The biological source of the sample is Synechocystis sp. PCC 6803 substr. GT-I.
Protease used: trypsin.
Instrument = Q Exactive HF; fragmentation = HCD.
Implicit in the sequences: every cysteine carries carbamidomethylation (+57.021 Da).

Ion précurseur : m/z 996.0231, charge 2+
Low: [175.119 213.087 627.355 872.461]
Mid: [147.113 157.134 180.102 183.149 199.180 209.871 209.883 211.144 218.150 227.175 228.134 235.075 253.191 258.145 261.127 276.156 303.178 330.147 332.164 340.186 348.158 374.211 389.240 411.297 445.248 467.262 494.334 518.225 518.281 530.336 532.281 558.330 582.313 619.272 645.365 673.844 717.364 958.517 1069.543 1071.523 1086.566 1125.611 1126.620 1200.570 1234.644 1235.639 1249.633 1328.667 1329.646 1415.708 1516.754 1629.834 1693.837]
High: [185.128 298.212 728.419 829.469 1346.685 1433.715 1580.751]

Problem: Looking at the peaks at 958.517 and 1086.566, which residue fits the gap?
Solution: Gap 128.049: glutamine (Q), residue mass 128.059.

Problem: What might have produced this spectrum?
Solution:
1) AIILM[Oxidation]SPYQETPIELEK [0.99]

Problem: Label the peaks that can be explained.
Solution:
147.113,y1
276.156,y2
389.240,y3
518.281,y4
728.419,y6
829.469,y7
958.517,y8
1086.566,y9
1249.633,y10
1346.685,y11
673.844,y11++
1433.715,y12
717.364,y12++
1580.751,y13
1693.837,y14
185.128,b2
298.212,b3
411.297,b4
558.330,b5
645.365,b6
258.145,y2-H2O
1069.543,y9-NH3
1328.667,y11-H2O
1329.646,y11-NH3
1415.708,y12-H2O
1516.754,y13-CH4SO
1629.834,y14-CH4SO
494.334,b5-CH4SO
627.355,b6-H2O
157.134,a2
530.336,a5
183.149,int(PI-CO)
199.180,int(II-CO)
211.144,int(PI)
227.175,int(II)
235.075,int(M[Oxidation]S)
261.127,int(LM[Oxidation])
330.147,int(LM[Oxidation]S-H2O)
340.186,int(PIE)
348.158,int(LM[Oxidation]S)
374.211,int(ILM[Oxidation])
518.225,int(PYQE)
582.313,int(PIELE)
619.272,int(PYQET)

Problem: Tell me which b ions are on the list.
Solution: b2, b3, b4, b5 and b6.

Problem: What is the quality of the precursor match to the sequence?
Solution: Theory gives m/z 996.0239; the error is then -0.8 ppm.